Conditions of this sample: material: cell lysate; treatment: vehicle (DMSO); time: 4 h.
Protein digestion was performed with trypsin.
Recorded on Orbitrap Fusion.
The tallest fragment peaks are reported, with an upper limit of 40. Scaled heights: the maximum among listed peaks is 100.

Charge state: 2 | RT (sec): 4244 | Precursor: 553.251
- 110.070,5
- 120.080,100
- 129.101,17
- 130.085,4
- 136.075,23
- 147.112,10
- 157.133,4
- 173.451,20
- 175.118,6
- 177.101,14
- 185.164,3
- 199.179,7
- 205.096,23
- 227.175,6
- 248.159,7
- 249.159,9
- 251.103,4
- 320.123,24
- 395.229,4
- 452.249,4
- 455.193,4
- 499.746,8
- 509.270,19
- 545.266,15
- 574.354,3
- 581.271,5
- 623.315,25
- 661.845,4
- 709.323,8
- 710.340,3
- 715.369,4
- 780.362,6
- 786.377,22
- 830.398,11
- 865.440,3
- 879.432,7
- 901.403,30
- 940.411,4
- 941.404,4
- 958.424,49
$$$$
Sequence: FGDYNGGFTK (99%)
Modifications: none
Monoisotopic mass: 1104.4876 Da
Explained intensity: 73%
Bonds covered: 9 of 9
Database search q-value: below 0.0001
Measured neutral mass: 1104.487 Da
Residues the ladder does not order: none
Marked peaks: 120.08 [imm F] | 129.10 [y(1)-H2O] | 130.09 [y(1)-NH3] | 136.08 [imm Y] | 147.11 [y(1)] | 177.10 [a(2)] | 205.10 [b(2)] | 248.16 [y(2)] | 320.12 [b(3)] | 395.23 [y(3)] | 452.25 [y(4)] | 509.27 [y(5)] | 623.32 [y(6)] | 786.38 [y(7)] | 901.40 [y(8)] | 940.41 [y(9)-H2O] | 941.40 [y(9)-NH3] | 958.42 [y(9)]